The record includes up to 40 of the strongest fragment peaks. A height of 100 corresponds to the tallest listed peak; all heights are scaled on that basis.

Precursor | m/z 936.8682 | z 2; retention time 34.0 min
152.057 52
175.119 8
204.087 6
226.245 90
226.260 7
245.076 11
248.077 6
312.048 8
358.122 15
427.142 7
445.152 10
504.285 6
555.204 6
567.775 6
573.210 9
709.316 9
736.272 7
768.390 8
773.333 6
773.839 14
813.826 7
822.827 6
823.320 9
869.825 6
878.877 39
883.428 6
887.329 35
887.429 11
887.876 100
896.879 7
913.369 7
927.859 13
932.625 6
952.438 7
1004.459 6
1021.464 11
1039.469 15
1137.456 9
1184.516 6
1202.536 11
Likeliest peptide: (+42.01)-ADESQYSS(+79.97)DTYSNKR 90% or (+42.01)-ADESQYS(+79.97)SDTYSNKR 5%
The site of the modification is ambiguous.
PTMs: acetylation on the N-terminus and phosphorylation on S8
Molecular formula: C73H110N21O35P
Calculated monoisotopic mass: 1871.7211 Da
Matched intensity: 48%
Bond coverage: 10 of 14
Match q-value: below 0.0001
Residues the ladder does not order: A1-D2, T10-Y11, S12-K14
Ion assignments (first sequence):
- 175.12: y1
- 245.08: internal DE
- 358.12: b3
- 427.14: b4-H2O
- 445.15: b4
- 504.29: y4
- 555.20: b5-H2O
- 573.21: b5
- 709.32: y12-H3PO4²⁺
- 736.27: b6
- 768.39: y6
- 773.84: y13-H3PO4²⁺
- 813.83: y13-H2O²⁺
- 822.83: y13²⁺
- 823.32: b7
- 883.43: y7
- 887.88: parent-H3PO4²⁺
- 927.86: parent-H2O²⁺
- 952.44: y8-H3PO4
- 1039.47: y9-H3PO4
- 1137.46: y9
- 1202.54: y10-H3PO4

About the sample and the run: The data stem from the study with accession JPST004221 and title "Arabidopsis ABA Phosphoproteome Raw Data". The biological source of the sample is Arabidopsis thaliana. The sample: strain: Col-0; genotype: wild type; material: root; treatment: abscisic acid (ABA); dose: 50 µM; time: 0 min; extract: phosphopeptide enrichment (HAMMOC). Peptides were produced with trypsin as the protease. Data were collected with HCD fragmentation on Q Exactive.